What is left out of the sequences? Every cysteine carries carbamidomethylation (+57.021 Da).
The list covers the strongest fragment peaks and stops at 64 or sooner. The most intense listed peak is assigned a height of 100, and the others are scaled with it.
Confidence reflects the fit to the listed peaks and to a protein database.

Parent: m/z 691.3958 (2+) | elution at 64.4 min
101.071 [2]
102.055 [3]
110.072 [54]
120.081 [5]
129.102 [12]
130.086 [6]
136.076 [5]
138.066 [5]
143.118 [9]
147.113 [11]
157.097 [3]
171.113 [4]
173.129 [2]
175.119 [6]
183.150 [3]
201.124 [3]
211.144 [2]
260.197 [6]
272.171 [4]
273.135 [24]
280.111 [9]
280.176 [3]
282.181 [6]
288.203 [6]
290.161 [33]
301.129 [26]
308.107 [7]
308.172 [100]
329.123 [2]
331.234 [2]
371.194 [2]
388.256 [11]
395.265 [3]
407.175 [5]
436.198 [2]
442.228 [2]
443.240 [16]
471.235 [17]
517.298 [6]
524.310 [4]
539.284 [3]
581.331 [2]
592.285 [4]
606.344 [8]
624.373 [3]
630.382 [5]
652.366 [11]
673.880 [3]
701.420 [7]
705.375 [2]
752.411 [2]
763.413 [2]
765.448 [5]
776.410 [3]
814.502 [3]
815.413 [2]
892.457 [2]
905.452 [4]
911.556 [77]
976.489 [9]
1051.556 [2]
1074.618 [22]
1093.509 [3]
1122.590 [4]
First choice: GIHYPIALEGALK
Confidence in the match: high
Calculated mass: 1380.7765 Da
Matched intensity: 81%
From protein: Glutamine--fructose-6-phosphate aminotransferase [isomerizing] (glmS, Q1DF02)
Protein positions: 501-513
Neutral mass: 1380.777 Da
Ion assignments:
101.071 [2] = n/a
102.055 [3] = immonium E
110.072 [54] = immonium H
120.081 [5] = n/a
129.102 [12] = y1-H2O
130.086 [6] = y1-NH3
136.076 [5] = immonium Y
138.066 [5] = n/a
143.118 [9] = a2
147.113 [11] = y1
157.097 [3] = n/a
171.113 [4] = b2
173.129 [2] = n/a
175.119 [6] = n/a
183.150 [3] = int(PI-CO)
201.124 [3] = n/a
211.144 [2] = int(PI)
260.197 [6] = y2
272.171 [4] = n/a
273.135 [24] = int(HY-CO)
280.111 [9] = n/a
280.176 [3] = a3
282.181 [6] = int(PIA)
288.203 [6] = n/a
290.161 [33] = b3-H2O
301.129 [26] = int(HY)
308.107 [7] = n/a
308.172 [100] = b3
329.123 [2] = n/a
331.234 [2] = y3
371.194 [2] = int(ALEG)
388.256 [11] = y4
395.265 [3] = int(PIAL)
407.175 [5] = n/a
436.198 [2] = n/a
442.228 [2] = n/a
443.240 [16] = a4
471.235 [17] = b4
517.298 [6] = y5
524.310 [4] = int(PIALE)
539.284 [3] = n/a
581.331 [2] = int(PIALEG)
592.285 [4] = n/a
606.344 [8] = y11++
624.373 [3] = n/a
630.382 [5] = y6
652.366 [11] = n/a
673.880 [3] = n/a
701.420 [7] = y7
705.375 [2] = n/a
752.411 [2] = b7
763.413 [2] = n/a
765.448 [5] = n/a
776.410 [3] = n/a
814.502 [3] = y8
815.413 [2] = n/a
892.457 [2] = n/a
905.452 [4] = n/a
911.556 [77] = y9
976.489 [9] = n/a
1051.556 [2] = b10
1074.618 [22] = y10
1093.509 [3] = n/a
1122.590 [4] = b11
Likely interfering peptide: CFVAEALGCSIR/2 at m/z 691.83, with 175.119 is y1, 288.203 is y2, 308.107 is b2, 407.175 is b3, 592.285 is y5, 705.375 is y6, 776.410 is y7, 905.452 is y8, 976.489 is y9

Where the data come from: Sample source (organism): Myxococcus xanthus DK 1622. Recorded for this sample: strain: DK1622 derivative. Digest: trypsin. Acquisition instrument: Q Exactive.